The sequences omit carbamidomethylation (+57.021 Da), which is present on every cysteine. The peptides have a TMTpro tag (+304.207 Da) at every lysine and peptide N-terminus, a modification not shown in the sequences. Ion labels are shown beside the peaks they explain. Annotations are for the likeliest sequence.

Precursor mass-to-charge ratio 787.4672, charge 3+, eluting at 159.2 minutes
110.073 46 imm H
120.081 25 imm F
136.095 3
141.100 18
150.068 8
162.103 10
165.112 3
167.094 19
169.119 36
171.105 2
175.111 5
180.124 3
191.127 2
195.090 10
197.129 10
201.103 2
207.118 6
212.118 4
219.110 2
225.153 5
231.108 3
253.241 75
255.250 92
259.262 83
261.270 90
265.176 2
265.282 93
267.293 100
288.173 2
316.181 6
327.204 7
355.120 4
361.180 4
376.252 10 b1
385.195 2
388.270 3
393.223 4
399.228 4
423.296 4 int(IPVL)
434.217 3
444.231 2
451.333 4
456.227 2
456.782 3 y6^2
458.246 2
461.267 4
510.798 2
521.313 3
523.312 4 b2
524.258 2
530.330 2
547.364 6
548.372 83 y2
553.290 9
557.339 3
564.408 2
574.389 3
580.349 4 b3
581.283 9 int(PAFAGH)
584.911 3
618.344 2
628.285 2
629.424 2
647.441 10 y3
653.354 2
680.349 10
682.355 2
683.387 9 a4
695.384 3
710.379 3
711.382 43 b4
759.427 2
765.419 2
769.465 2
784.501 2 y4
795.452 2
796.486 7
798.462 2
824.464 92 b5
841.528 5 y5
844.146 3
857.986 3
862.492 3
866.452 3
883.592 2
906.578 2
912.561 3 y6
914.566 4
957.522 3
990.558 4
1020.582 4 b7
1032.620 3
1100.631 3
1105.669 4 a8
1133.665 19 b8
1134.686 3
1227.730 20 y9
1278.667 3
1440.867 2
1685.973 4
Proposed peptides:
1. AFGMIPVLPAFAGHVPK (very high, 99%)
Modifications: only the fixed ones
Molecular formula: C101[13C]14H180N22[15N]4O24S

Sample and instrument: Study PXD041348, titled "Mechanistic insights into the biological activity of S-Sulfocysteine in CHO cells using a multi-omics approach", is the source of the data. Source organism: Cricetulus griseus. Sample details: run type: fraction series; strain: CHO-K1 GS; material: cells; extract: tryptic peptides, high pH reversed-phase fraction; fraction: fraction 4. Digestion protease: trypsin. The instrument was timsTOF Pro.